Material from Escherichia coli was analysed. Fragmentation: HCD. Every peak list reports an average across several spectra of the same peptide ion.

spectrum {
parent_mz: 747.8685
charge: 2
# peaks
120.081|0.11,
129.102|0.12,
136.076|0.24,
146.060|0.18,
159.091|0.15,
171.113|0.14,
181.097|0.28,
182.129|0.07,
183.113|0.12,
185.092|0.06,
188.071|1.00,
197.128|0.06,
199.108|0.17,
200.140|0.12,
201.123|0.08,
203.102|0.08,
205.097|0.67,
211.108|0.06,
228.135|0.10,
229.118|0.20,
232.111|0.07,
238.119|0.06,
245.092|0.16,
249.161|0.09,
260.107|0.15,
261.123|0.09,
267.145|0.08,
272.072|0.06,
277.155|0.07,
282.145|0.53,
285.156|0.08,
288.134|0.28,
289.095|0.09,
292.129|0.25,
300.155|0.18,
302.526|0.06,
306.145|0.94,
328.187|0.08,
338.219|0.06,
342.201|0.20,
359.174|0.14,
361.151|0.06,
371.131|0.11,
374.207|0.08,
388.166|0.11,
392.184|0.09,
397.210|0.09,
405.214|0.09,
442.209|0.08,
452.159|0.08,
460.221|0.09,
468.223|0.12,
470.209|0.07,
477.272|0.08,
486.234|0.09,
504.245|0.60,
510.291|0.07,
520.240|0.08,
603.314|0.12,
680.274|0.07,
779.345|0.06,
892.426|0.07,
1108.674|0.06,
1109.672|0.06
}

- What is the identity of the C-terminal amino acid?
  W (tryptophan).

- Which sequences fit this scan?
  1. IDLYQC[+57.0215]VVPTTW (prob. 99%)

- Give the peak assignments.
  205.097 y1; 306.145 y2; 504.245 y4; 603.314 y5; 229.118 b2; 342.201 b3; 892.426 b7; 288.134 y2-H2O; 486.234 y4-H2O; 211.108 b2-H2O; 201.123 a2; 282.145 int. PTT-H2O; 300.155 int. PTT; 359.174 int. C[+57.0215]VV; 388.166 int. QC[+57.0215]V; 392.184 int. DLY; 405.214 int. LYQ; 452.159 int. YQC[+57.0215]; 520.240 int. DLYQ; 136.076 imm(Y); 159.091 imm(W)